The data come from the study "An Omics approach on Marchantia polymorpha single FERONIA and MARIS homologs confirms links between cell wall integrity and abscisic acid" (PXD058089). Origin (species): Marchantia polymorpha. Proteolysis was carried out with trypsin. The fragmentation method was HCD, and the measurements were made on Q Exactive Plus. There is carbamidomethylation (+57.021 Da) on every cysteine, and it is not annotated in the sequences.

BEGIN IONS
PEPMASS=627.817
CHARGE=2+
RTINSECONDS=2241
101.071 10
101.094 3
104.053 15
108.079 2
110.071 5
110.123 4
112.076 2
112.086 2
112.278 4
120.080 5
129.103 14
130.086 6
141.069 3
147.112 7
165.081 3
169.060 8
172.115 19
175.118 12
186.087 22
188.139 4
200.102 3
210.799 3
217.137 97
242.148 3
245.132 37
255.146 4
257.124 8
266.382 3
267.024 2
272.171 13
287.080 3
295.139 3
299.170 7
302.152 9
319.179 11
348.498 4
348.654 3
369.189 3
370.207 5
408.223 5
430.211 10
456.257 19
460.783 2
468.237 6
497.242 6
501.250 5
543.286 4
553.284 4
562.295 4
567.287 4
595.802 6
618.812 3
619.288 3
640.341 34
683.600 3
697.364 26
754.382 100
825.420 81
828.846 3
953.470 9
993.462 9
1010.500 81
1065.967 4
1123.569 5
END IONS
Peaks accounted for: 175.118: y1 +R; 272.171: y2 +P; 456.257: y4 +PS; 543.286: y5 +S; 640.341: y6 +P; 697.364: y7 +G; 754.382: y8 +G; 825.420: y9 +A; 953.470: y10 +Q; 1010.500: y11 +G; 562.295: y12++ +L; 245.132: b2 +ML; 302.152: b3 +G; 430.211: b4 +Q; 501.250: b5 +A; 255.146: y2-NH3; 468.237: y10-H2O++; 497.242: y11-NH3++; 553.284: y12-H2O++; 217.137: a2; 618.812: prec-H2O++; 186.087: int GQ; 200.102: int QA; 257.124: int GQA; 299.170: int LGQ; 370.207: int LGQA; 101.071: immonium Q; 104.053: immonium M; 112.086: immonium R-NH3
Proposed peptides:
1. MLGQAGGPSPSPR [very strong]
Formula: C52H87N17O17S
Theoretical neutral mass: 1253.6187 Da
Intensity explained: 79%